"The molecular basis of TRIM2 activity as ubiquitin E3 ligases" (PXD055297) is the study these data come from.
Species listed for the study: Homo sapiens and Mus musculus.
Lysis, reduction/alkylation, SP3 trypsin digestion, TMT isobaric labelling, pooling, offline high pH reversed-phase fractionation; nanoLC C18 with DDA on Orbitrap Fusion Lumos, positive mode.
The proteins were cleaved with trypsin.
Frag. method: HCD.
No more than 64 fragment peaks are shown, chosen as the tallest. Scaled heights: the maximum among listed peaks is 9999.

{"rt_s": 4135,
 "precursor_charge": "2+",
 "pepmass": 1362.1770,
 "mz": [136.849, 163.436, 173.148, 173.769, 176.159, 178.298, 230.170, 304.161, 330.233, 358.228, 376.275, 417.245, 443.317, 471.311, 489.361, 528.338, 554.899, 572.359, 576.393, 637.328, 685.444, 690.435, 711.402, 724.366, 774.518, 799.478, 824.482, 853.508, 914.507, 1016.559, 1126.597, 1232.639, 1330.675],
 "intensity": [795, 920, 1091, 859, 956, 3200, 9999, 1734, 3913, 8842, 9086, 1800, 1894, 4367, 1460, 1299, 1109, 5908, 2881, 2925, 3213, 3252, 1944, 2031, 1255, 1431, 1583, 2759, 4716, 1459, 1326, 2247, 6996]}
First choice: (tmt)-QITLNDM(ox)ESVDSEYYNSLK(tmt)
Match confidence: very high, 99%
Theoretical neutral mass: 2722.3413 Da | Precursor error: -0.7 ppm | Bond coverage: 12 of 18 | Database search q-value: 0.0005
Peak identities: 230.170 = intact tag, 330.233 = a1, 358.228 = b1, 376.275 = y1, 443.317 = a2, 471.311 = b2, 489.361 = y2, 572.359 = b3, 576.393 = y3, 685.444 = b4, 690.435 = y4, 799.478 = b5, 914.507 = b6, 1016.559 = y6, 1126.597 = b8-CH4SO, 1232.639 = y8